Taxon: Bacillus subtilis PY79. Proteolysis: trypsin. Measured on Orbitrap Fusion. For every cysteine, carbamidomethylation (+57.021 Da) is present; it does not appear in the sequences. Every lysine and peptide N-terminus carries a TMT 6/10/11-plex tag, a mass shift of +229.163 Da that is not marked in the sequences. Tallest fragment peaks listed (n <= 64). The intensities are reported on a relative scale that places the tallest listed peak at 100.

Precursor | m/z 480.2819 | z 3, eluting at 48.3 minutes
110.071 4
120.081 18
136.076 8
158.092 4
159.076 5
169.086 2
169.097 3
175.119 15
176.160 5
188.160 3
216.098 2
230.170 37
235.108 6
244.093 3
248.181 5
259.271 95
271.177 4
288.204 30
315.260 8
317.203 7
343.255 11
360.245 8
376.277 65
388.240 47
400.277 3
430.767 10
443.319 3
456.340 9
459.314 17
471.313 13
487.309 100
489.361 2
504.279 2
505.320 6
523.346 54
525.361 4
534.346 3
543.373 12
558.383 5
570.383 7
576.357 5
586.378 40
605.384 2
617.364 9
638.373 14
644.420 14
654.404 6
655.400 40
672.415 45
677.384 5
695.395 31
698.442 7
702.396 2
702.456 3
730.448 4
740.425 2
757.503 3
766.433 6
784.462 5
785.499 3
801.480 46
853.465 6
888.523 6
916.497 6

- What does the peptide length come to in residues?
  Number of residues: 10.

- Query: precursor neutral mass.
  Neutral mass = 3 × (m/z − 1.00728) = 1437.824 Da.

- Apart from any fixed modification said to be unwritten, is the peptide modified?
  The answer is no.

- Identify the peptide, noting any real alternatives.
  SAVVSAGDFK
Certainty: 99%

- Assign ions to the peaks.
  120.081 is immonium F, 159.076 is SA internal, 216.098 is SAG internal, 230.170 is cleaved tag, 244.093 is AGD internal, 317.203 is b1, 360.245 is a2, 376.277 is y1, 388.240 is b2, 459.314 is a3, 487.309 is b3, 523.346 is y2, 558.383 is a4, 586.378 is b4, 638.373 is y3, 655.400 is b5-H2O, 677.384 is y4-H2O, 695.395 is y4, 766.433 is y5, 853.465 is y6, 916.497 is b8
Likely interfering peptide: LGAVQYAEK, 3+, precursor 479.62. Ions: 400.277 is b2, 471.313 is b3, 505.320 is y2, 570.383 is b4, 576.357 is y3, 698.442 is b5